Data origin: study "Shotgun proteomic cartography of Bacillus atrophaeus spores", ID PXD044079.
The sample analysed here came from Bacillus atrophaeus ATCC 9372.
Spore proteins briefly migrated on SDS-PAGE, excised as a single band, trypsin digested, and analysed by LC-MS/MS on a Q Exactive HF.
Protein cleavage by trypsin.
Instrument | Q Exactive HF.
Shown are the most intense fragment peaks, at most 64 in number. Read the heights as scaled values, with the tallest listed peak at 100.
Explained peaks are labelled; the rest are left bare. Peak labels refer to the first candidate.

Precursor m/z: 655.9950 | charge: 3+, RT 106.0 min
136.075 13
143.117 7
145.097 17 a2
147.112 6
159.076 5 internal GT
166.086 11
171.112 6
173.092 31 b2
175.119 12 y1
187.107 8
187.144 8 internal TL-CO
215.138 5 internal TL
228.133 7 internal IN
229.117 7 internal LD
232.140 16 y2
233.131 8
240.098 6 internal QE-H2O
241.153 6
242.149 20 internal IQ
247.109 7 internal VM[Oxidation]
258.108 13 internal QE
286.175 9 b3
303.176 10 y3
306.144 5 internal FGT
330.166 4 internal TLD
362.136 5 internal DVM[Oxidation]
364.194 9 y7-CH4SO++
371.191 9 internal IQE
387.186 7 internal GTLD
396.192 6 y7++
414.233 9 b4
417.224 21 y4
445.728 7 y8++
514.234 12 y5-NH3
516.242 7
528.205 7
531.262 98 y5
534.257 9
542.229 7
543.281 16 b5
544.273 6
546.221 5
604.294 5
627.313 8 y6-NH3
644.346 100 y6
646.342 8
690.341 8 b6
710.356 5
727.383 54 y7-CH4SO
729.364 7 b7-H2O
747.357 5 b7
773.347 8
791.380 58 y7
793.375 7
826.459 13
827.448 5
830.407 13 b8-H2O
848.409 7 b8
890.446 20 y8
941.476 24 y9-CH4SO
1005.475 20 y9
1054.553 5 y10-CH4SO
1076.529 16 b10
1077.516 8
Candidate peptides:
  TAIQEFGTLDVM[Oxidation]INNAGR - very strong, 99%
Calculated mass: 1964.9626 Da; Intensity explained: 81%; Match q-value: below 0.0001; Order not shown by the fragments: T1-A2